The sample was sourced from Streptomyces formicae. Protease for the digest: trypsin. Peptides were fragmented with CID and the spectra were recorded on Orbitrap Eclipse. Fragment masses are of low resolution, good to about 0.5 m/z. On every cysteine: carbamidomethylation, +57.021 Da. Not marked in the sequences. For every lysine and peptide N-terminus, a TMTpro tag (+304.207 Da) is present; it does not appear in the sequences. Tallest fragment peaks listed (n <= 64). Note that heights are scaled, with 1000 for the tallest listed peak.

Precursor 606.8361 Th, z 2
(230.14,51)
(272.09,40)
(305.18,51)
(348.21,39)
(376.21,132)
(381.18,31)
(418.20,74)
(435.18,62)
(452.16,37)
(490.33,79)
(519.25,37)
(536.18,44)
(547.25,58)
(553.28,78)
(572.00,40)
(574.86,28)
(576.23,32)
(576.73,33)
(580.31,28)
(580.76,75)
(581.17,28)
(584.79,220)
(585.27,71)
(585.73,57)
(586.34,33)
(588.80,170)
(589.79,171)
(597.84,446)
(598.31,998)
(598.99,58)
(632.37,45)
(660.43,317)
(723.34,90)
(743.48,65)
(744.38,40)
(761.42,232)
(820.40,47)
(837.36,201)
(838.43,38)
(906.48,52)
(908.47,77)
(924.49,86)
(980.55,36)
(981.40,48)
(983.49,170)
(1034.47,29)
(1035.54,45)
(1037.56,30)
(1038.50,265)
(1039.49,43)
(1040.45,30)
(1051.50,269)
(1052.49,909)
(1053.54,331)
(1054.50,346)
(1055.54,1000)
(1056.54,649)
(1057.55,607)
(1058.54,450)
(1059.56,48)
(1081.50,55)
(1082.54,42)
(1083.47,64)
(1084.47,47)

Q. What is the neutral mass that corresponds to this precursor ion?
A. With 1.00728 as the proton mass, (m/z − 1.00728) × 2 = 1211.658 Da.

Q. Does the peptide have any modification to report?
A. No.

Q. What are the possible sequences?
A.
* ANGITYNR, 99%

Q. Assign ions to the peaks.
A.
y3 452.16
y4 553.28
y6 723.34
y7 837.36
b1 376.21
b2 490.33
b3 547.25
b4 660.43
b5 761.42
b6 924.49
b7 1038.50
y2-NH3 272.09
y3-NH3 435.18
y4-NH3 536.18
y7-NH3 820.40
b5-H2O 743.48
b6-H2O 906.48
a1 348.21
a3 519.25
a4 632.37
prec-H2O^2+ 597.84
y7 M+1 838.43
b7 M+1 1039.49

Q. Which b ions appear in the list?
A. b1, b2, b3, b4, b5, b6 and b7.

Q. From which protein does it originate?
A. Large ribosomal subunit protein bL20 (rplT, A0ABY3WWE1), residues 71 to 78.

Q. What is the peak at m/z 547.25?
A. The peak at m/z 547.25 is the ion b3, which here means the first 3 residues (ANG), charge 1+.

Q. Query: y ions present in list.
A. y3, y4, y6 and y7.